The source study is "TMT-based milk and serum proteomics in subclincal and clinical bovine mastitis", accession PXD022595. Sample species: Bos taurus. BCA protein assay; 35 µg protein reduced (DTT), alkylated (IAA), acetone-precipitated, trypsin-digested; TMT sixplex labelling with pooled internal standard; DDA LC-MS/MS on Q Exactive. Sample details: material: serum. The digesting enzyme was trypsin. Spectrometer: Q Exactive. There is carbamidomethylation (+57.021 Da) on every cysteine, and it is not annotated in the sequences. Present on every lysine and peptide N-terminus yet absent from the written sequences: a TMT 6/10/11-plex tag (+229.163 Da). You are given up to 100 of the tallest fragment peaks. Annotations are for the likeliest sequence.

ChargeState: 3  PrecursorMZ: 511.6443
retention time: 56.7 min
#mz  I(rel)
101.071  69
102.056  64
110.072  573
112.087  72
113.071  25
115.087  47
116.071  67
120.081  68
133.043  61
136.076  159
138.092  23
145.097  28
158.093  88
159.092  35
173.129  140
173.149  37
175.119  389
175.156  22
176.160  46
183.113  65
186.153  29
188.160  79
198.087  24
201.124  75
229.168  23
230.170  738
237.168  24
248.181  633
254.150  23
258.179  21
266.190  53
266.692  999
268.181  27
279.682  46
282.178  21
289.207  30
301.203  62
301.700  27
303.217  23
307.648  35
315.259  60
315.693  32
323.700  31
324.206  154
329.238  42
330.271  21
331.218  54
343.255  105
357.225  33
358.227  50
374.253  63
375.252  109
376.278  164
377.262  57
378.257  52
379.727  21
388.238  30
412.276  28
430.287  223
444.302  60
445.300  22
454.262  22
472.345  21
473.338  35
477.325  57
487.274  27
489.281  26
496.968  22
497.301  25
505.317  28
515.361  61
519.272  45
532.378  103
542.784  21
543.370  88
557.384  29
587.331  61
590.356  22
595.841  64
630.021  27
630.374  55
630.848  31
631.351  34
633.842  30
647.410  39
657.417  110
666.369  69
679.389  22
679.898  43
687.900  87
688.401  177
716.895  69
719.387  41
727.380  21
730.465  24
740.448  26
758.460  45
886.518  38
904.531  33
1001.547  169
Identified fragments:
* 175.12 = y1 +R
* 532.38 = y2 +K
* 266.69 = y2(2+)
* 647.41 = y3 +N[Deamidated]
* 324.21 = y3(2+)
* 388.24 = y4(2+) +Q
* 595.84 = y8(2+)
* 343.26 = b1 +L
* 430.29 = b2 +S
* 543.37 = b3 +I
* 657.42 = b4 +N
* 758.46 = b5 +T
* 886.52 = b6 +Q
* 1001.55 = b7 +N[Deamidated]
* 158.09 = y1-NH3
* 258.18 = y2-NH3(2+)
* 630.37 = y3-NH3
* 315.69 = y3-NH3(2+)
* 379.73 = y4-NH3(2+)
* 587.33 = y8-NH3(2+)
* 412.28 = b2-H2O
* 740.45 = b5-H2O
* 315.26 = a1
* 730.47 = a5
* 101.07 = Imm-Q
* 112.09 = Imm-R-NH3
* 230.17 = cleaved tag
Best candidate: LSINTQN[Deamidated]KR
Chance of being right: 99%
Monoisotopic mass: 1531.9088 Da
Mass error: +1.5 ppm
Cleavages seen: 8 of 8
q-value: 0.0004
Protein's organism: Bos taurus
Order taken from the database: none